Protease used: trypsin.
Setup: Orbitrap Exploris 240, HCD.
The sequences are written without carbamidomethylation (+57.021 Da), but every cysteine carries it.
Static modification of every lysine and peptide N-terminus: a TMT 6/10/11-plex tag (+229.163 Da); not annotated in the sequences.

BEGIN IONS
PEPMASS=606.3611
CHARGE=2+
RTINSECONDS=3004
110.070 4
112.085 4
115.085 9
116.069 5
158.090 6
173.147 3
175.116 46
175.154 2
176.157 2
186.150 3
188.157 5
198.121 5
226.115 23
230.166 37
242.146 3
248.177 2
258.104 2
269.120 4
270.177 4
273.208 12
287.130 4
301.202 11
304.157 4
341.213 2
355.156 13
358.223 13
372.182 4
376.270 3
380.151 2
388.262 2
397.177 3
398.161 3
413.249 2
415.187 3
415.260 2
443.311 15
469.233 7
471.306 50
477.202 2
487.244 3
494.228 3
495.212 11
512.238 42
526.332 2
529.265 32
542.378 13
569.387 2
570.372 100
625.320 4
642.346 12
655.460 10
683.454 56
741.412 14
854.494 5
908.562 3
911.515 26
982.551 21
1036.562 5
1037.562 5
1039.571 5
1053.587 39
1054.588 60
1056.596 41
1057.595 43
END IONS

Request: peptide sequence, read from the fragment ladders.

The precursor, m/z 606.3611 with charge state 2+, has neutral mass 1210.708 Da.

Here is the y series, read from the C-terminus and starting from water plus a proton (19.018):
y1 175.116: +156.098 = R
y2 304.157: +129.041 = E
y4 529.265: +225.108 = a gap consistent with P + Q
y5 642.346: +113.081 = L/I
y6 741.412: +99.066 = V
y7 854.494: +113.082 = L/I
y8 911.515: +57.021 = G
From the final y ion to the full peptide (MH+): 300.20 = A with the terminal +229.16

b ions, from the N-terminus, starting at a proton (1.007):
b1 301.202: +300.195 = A with the terminal +229.16
b2 358.223: +57.021 = G
b3 471.306: +113.083 = L/I
b4 570.372: +99.066 = V
b5 683.454: +113.082 = L/I
b7 908.562: +225.108 = a gap consistent with P + Q
Remaining mass between the last b ion and MH+ - H2O: 285.14 = a gap consistent with E + R, or V + W

That gives AGLVL[225.108 Da]ER; these steps do not settle the rest. Read L as L or I.

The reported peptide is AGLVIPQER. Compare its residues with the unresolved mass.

225.108: PQ, 225.111 by calculation
The whole peptide comes to 1210.724 Da, against 1210.708 measured.

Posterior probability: 99%
Ion assignments: {"112.085": "immonium R-NH3", "158.090": "y1-NH3+", "175.116": "y1+", "198.121": "PQ-CO internal", "226.115": "PQ internal", "230.166": "cleaved tag", "258.104": "QE internal", "270.177": "GLV internal", "273.208": "a1+", "287.130": "y2-NH3+", "301.202": "b1+", "304.157": "y2+", "355.156": "PQE internal", "358.223": "b2+", "415.187": "y3-NH3+", "443.311": "a3+", "471.306": "b3+", "512.238": "y4-NH3+", "529.265": "y4+", "542.378": "a4+", "570.372": "b4+", "625.320": "y5-NH3+", "642.346": "y5+", "655.460": "a5+", "683.454": "b5+", "741.412": "y6+", "854.494": "y7+", "908.562": "b7+", "911.515": "y8+"}